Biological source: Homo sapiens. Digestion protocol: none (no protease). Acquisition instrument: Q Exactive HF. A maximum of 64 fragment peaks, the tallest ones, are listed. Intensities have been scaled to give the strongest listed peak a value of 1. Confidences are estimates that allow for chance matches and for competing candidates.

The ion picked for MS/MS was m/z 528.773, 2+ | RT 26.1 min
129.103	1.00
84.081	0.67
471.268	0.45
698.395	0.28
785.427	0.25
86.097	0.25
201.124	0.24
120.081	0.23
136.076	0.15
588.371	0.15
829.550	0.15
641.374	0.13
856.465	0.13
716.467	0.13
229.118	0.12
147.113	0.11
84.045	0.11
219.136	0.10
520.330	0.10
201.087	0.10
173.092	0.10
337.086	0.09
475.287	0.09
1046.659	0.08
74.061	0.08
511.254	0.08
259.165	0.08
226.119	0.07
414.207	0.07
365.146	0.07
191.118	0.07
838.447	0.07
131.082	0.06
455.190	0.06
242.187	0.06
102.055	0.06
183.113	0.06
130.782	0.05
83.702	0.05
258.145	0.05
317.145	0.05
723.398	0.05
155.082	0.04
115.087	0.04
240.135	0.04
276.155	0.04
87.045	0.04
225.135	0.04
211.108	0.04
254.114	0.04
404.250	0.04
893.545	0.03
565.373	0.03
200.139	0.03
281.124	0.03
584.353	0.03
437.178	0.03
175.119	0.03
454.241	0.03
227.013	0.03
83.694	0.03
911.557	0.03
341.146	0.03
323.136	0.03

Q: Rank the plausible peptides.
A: {"EAASGGLPQAR": 0.99}

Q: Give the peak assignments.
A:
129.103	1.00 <n/a>
84.081	0.67 <n/a>
471.268	0.45 <y4>
698.395	0.28 <y7>
785.427	0.25 <y8>
86.097	0.25 <immonium L/I>
201.124	0.24 <n/a>
120.081	0.23 <n/a>
136.076	0.15 <n/a>
588.371	0.15 <n/a>
829.550	0.15 <n/a>
641.374	0.13 <y6>
856.465	0.13 <y9>
716.467	0.13 <n/a>
229.118	0.12 <n/a>
147.113	0.11 <n/a>
84.045	0.11 <immonium E-H2O>
219.136	0.10 <n/a>
520.330	0.10 <n/a>
201.087	0.10 <b2>
173.092	0.10 <a2>
337.086	0.09 <n/a>
475.287	0.09 <n/a>
1046.659	0.08 <n/a>
74.061	0.08 <n/a>
511.254	0.08 <n/a>
259.165	0.08 <n/a>
226.119	0.07 <n/a>
414.207	0.07 <n/a>
365.146	0.07 <n/a>
191.118	0.07 <n/a>
838.447	0.07 <y9-H2O>
131.082	0.06 <n/a>
455.190	0.06 <b6-H2O>
242.187	0.06 <n/a>
102.055	0.06 <a1>
183.113	0.06 <n/a>
130.782	0.05 <n/a>
83.702	0.05 <n/a>
258.145	0.05 <n/a>
317.145	0.05 <n/a>
723.398	0.05 <n/a>
155.082	0.04 <n/a>
115.087	0.04 <n/a>
240.135	0.04 <n/a>
276.155	0.04 <n/a>
87.045	0.04 <n/a>
225.135	0.04 <n/a>
211.108	0.04 <n/a>
254.114	0.04 <b3-H2O>
404.250	0.04 <n/a>
893.545	0.03 <n/a>
565.373	0.03 <n/a>
200.139	0.03 <n/a>
281.124	0.03 <n/a>
584.353	0.03 <y5>
437.178	0.03 <n/a>
175.119	0.03 <y1>
454.241	0.03 <y4-NH3>
227.013	0.03 <n/a>
83.694	0.03 <n/a>
911.557	0.03 <n/a>
341.146	0.03 <b4-H2O>
323.136	0.03 <n/a>

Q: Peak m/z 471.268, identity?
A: The signal at m/z 471.268 is annotated y4: the last 4 residues (PQAR), charge 1+.

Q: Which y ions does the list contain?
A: y1, y4, y5, y6, y7, y8 and y9.

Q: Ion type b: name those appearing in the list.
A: b2.

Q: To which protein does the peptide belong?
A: X-box-binding protein 1 (XBP1, P17861), residues 49 to 59.